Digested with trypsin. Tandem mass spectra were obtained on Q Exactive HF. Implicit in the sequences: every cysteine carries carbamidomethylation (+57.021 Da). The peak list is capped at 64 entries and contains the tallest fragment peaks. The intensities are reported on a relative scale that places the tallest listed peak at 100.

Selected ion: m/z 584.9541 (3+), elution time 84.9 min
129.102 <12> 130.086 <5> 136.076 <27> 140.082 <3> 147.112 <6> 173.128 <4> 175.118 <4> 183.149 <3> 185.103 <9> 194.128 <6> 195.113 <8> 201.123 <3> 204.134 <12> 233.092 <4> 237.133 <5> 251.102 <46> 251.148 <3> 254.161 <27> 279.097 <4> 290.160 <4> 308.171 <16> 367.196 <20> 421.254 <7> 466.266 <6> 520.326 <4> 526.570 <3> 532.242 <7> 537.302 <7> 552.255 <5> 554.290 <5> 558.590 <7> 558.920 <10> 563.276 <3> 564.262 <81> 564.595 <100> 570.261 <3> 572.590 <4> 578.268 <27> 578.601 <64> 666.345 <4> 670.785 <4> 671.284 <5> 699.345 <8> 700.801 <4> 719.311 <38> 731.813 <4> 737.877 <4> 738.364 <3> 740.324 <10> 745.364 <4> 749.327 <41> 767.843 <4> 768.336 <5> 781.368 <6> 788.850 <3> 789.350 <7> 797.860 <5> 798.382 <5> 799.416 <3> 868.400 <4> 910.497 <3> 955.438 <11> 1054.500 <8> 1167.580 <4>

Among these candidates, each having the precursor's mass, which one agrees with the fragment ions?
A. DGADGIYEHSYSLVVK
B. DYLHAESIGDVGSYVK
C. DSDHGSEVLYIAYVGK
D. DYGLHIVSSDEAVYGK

Candidate D, DYGLHIVSSDEAVYGK. The number of matched b and y ions is 2 for A, 3 for B, 4 for C and 14 for D.

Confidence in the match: 99%
What each peak is:
129.10 → y1-H2O
130.09 → y1-NH3
136.08 → imm(Y)
147.11 → y1
204.13 → y2
251.10 → a2
279.10 → b2
308.17 → int. GLH
367.20 → y3
421.25 → int. GLHI
466.27 → y4
537.30 → y5
666.35 → y6
699.35 → b6
737.88 → y14 2+
781.37 → y7
868.40 → y8
955.44 → y9
1054.50 → y10
1167.58 → y11